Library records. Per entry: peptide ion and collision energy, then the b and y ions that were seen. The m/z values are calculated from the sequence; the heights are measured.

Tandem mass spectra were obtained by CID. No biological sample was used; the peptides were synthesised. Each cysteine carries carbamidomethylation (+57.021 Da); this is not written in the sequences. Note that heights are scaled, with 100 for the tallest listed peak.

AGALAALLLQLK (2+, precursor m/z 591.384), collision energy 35
200.103; 5 "b_3" | 260.197; 12 "y_2"
313.187; 9 "b_4" | 384.224; 21 "b_5"
388.255; 59 "y_3" | 455.261; 22 "b_6"
491.837; 3 "y_9^2" | 501.340; 100 "y_4"
527.355; 3 "y_10^2" | 568.345; 41 "b_7"
614.424; 47 "y_5" | 681.429; 77 "b_8"
727.508; 39 "y_6" | 794.513; 67 "b_9"
798.545; 56 "y_7" | 869.582; 41 "y_8"
922.572; 18 "b_10" | 982.666; 4 "y_9"
1035.656; 20 "b_11"

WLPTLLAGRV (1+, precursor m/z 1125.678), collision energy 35
397.223; 5 "b_3" | 402.246; 2 "y_4"
498.271; 8 "b_4" | 515.330; 4 "y_5"
611.355; 17 "b_5" | 628.414; 7 "y_6"
724.439; 17 "b_6" | 729.462; 1 "y_7"
795.476; 14 "b_7" | 826.515; 22 "y_8"
852.498; 4 "b_8" | 939.599; 7 "y_9"
1008.599; 100 "b_9"

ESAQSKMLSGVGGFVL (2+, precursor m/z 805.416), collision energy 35
231.170; 1 "y_2" | 416.178; 2 "b_4"
435.260; 2 "y_4" | 492.282; 27 "y_5"
503.210; 3 "b_5" | 510.245; 3 "b_10^2"
554.315; 3 "y_11^2" | 559.779; 6 "b_11^2"
588.290; 4 "b_12^2" | 591.350; 7 "y_6"
597.831; 2 "y_12^2" | 616.801; 33 "b_13^2"
631.305; 11 "b_6" | 648.372; 24 "y_7"
661.860; 8 "y_13^2" | 690.335; 58 "b_14^2"
697.379; 8 "y_14^2" | 735.404; 51 "y_8"
739.869; 100 "b_15^2" | 740.895; 60 "y_15^2"
762.345; 16 "b_7" | 848.488; 12 "y_9"
875.429; 47 "b_8" | 962.461; 30 "b_9"
979.528; 9 "y_10" | 1019.483; 8 "b_10"
1107.623; 6 "y_11" | 1118.551; 100 "b_11"
1175.573; 9 "b_12" | 1194.655; 10 "y_12"
1232.594; 7 "b_13" | 1322.714; 1 "y_13"
1379.662; 14 "b_14"

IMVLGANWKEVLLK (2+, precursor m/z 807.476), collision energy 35
245.132; 13 "b_2" | 260.197; 7 "y_2"
344.200; 24 "b_3" | 373.281; 20 "y_3"
457.284; 7 "b_4" | 458.287; 4 "y_7^2"
472.349; 25 "y_4" | 514.306; 6 "b_5"
515.308; 6 "y_8^2" | 550.827; 6 "y_9^2"
571.805; 5 "b_10^2" | 579.338; 4 "y_10^2"
585.343; 13 "b_6" | 601.392; 19 "y_5"
621.339; 3 "b_11^2" | 635.880; 25 "y_11^2"
677.881; 11 "b_12^2" | 685.414; 79 "y_12^2"
699.386; 3 "b_7" | 729.487; 4 "y_6"
734.423; 6 "b_13^2" | 750.934; 49 "y_13^2"
885.465; 2 "b_8" | 915.566; 1 "y_7"
1013.560; 10 "b_9" | 1029.609; 44 "y_8"
1100.646; 24 "y_9" | 1142.603; 9 "b_10"
1157.668; 100 "y_10" | 1241.671; 17 "b_11"
1270.752; 26 "y_11" | 1354.755; 20 "b_12"
1369.820; 13 "y_12" | 1467.839; 16 "b_13"

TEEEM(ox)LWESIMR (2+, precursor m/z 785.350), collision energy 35
231.098; 5 "b_2" | 306.159; 27 "y_2"
360.140; 10 "b_3" | 411.202; 18 "y_6^2"
419.243; 19 "y_3" | 489.183; 10 "b_4"
506.276; 92 "y_4" | 541.262; 16 "y_8^2"
635.318; 100 "y_5" | 636.218; 58 "b_5"
670.305; 25 "y_10^2" | 734.826; 6 "y_11^2"
749.302; 52 "b_6" | 821.397; 93 "y_6"
934.482; 37 "y_7" | 935.382; 49 "b_7"
1064.424; 36 "b_8" | 1081.517; 34 "y_8"
1151.456; 8 "b_9" | 1210.559; 28 "y_9"
1264.540; 10 "b_10" | 1339.602; 36 "y_10"
1395.581; 10 "b_11"

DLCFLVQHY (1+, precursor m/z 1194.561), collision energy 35
389.149; 4 "b_3" | 447.199; 8 "y_3"
536.217; 12 "b_4" | 546.267; 12 "y_4"
649.301; 26 "b_5" | 659.351; 7 "y_5"
748.370; 33 "b_6" | 806.420; 12 "y_6"
876.428; 12 "b_7" | 966.450; 11 "y_7"
1013.487; 100 "b_8" | 1079.534; 27 "y_8"

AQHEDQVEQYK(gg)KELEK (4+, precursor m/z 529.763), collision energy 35
200.103; 2 "b_2" | 291.119; 8 "b_5^2"
323.692; 3 "y_5^2" | 337.162; 4 "b_3"
355.149; 10 "b_6^2" | 389.239; 2 "y_3"
404.683; 7 "b_7^2" | 436.898; 3 "y_9^3"
444.761; 3 "y_6^2" | 466.204; 2 "b_4"
469.204; 3 "b_8^2" | 469.921; 14 "y_10^3"
512.607; 5 "y_11^3" | 518.282; 6 "y_4"
581.231; 23 "b_5" | 590.322; 23 "y_8^2"
593.964; 1 "y_13^3" | 614.765; 1 "b_10^2"
639.650; 13 "y_14^3" | 646.377; 21 "y_5"
654.843; 100 "y_9^2" | 657.313; 3 "b_15^3"
704.378; 31 "y_10^2" | 709.290; 18 "b_6"
768.407; 3 "y_11^2" | 808.358; 4 "b_7"

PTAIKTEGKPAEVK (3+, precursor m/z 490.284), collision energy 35
147.113; 3 "y_1" | 246.181; 41 "y_2"
270.145; 2 "b_3" | 272.160; 3 "y_5^2"
336.208; 1 "y_6^2" | 364.719; 18 "y_7^2"
375.224; 1 "y_3" | 383.229; 2 "b_4"
446.261; 2 "y_4" | 463.769; 6 "b_9^2"
479.764; 4 "y_9^2" | 511.324; 11 "b_5"
512.295; 2 "b_10^2" | 543.314; 31 "y_5"
543.811; 8 "y_10^2" | 547.814; 2 "b_11^2"
600.353; 1 "y_11^2" | 612.372; 86 "b_6"
635.872; 2 "y_12^2" | 661.869; 16 "b_13^2"
671.409; 100 "y_6" | 686.396; 1 "y_13^2"
728.430; 3 "y_7" | 741.414; 15 "b_7"
798.436; 6 "b_8" | 857.473; 1 "y_8"
926.531; 3 "b_9" | 958.520; 2 "y_9"

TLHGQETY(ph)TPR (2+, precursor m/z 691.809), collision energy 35
272.172; 2 "y_2" | 333.664; 3 "b_6^2"
352.198; 8 "b_3" | 373.219; 3 "y_3"
409.219; 2 "b_4" | 537.278; 3 "b_5"
584.743; 100 "y_9^2" | 616.249; 3 "y_4"
641.285; 3 "y_10^2" | 666.321; 4 "b_6"
717.297; 7 "y_5" | 846.339; 2 "y_6"
1010.398; 2 "b_8" | 1031.419; 28 "y_8"
1111.446; 2 "b_9" | 1168.478; 2 "y_9"

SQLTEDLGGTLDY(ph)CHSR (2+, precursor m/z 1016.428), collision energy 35
329.182; 5 "b_3" | 399.210; 10 "y_3"
430.230; 3 "b_4" | 559.272; 18 "b_5"
594.729; 5 "y_9^2" | 623.240; 2 "y_10^2"
674.299; 15 "b_6" | 679.782; 4 "y_11^2"
737.295; 11 "y_12^2" | 787.383; 9 "b_7"
801.816; 9 "y_13^2" | 802.270; 48 "y_5"
844.405; 20 "b_8" | 852.340; 19 "y_14^2"
885.856; 14 "b_15^2" | 901.426; 17 "b_9"
908.882; 34 "y_15^2" | 917.297; 47 "y_6"
929.372; 12 "b_16^2" | 1002.474; 25 "b_10"
1030.381; 44 "y_7" | 1115.558; 5 "b_11"
1131.429; 32 "y_8" | 1188.450; 49 "y_9"
1230.585; 9 "b_12" | 1245.472; 100 "y_10"
1358.556; 65 "y_11" | 1473.615; 46 "b_13"
1602.625; 10 "y_13" | 1633.645; 1 "b_14"
1703.673; 7 "y_14" | 1770.704; 11 "b_15"
1816.757; 2 "y_15" | 1857.736; 6 "b_16"

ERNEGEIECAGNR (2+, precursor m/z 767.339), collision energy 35
286.151; 1 "b_2" | 289.162; 2 "y_2"
346.183; 1 "y_3" | 400.194; 8 "b_3"
417.220; 5 "y_4" | 529.237; 11 "b_4"
567.746; 2 "y_10^2" | 577.251; 20 "y_5"
586.258; 8 "b_5" | 623.262; 1 "b_11^2"
702.818; 100 "y_12^2" | 706.294; 13 "y_6"
715.301; 22 "b_6" | 819.378; 22 "y_7"
828.385; 12 "b_7" | 957.427; 15 "b_8"
1005.442; 32 "y_9" | 1117.458; 4 "b_9"
1134.484; 4 "y_10" | 1245.516; 2 "b_11"
1248.527; 13 "y_11" | 1359.559; 2 "b_12"
1404.628; 2 "y_12"